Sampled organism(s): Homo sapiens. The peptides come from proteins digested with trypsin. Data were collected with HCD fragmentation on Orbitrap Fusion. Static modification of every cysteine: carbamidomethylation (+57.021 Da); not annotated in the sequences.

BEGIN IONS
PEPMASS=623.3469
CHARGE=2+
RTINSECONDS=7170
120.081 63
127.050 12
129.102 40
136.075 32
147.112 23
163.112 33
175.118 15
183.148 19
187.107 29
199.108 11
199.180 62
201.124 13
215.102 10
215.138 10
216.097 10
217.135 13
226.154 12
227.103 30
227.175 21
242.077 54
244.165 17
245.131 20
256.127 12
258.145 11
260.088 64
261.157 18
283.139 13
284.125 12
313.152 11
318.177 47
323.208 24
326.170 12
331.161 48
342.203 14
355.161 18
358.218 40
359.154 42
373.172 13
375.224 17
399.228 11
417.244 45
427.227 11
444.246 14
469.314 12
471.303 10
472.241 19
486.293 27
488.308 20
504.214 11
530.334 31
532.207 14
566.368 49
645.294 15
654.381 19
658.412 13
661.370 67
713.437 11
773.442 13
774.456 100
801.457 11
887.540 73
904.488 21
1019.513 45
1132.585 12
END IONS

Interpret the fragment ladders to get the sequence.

A neutral mass of 1244.679 Da follows from the precursor at m/z 623.3469 with charge 2+.

From the C-terminus, the y series, with water plus one proton (19.018) as its origin:
y1 147.112: +128.094 = K
y2 261.157: +114.045 = N
y3 318.177: +57.020 = G
y4 417.244: +99.067 = V
y5 530.334: +113.090 = L/I
y6 661.370: +131.036 = M
y7 774.456: +113.086 = L/I
y8 887.540: +113.084 = L/I
Delta (MH+ - last y): 358.15 = an unread stretch

b-ion ladder, read starting at the N-terminus, from a single proton (1.007):
b 260.088: +259.081 = maybe C(+57.02) + V, or M + Q; order not shown
b 359.154: +99.066 = V
b 472.241: +113.087 = L/I

The steps fix (259.081 Da)VLLMLVGNK, where a mass stands for residues that they leave open. Read L as L or I.

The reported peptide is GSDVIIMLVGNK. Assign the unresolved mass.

The gap of 259.081 is GSD, calculated 259.080.
Peptide mass: 1244.680 Da (calculated).

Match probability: 99%
Explained peaks:
* 774.46 = y7
* 887.54 = y8
* 661.37 = y6
* 260.09 = b3
* 242.08 = b3-H2O
* 331.16 = a4
* 318.18 = y3
* 417.24 = y4
* 359.15 = b4
* 129.10 = y1-H2O
* 358.22 = int. IIM
* 530.33 = y5
* 147.11 = y1
* 472.24 = b5
* 261.16 = y2
* 444.25 = a5
* 127.05 = b2-H2O
* 471.30 = int. IIML
Another precursor seems to contribute: LLDMDGIIVEK (2+, m/z 623.34): b2 227.18, b3 342.20, y3 375.22, y4 488.31, b6 645.29, y6 658.41, y7 773.44, y9 1019.51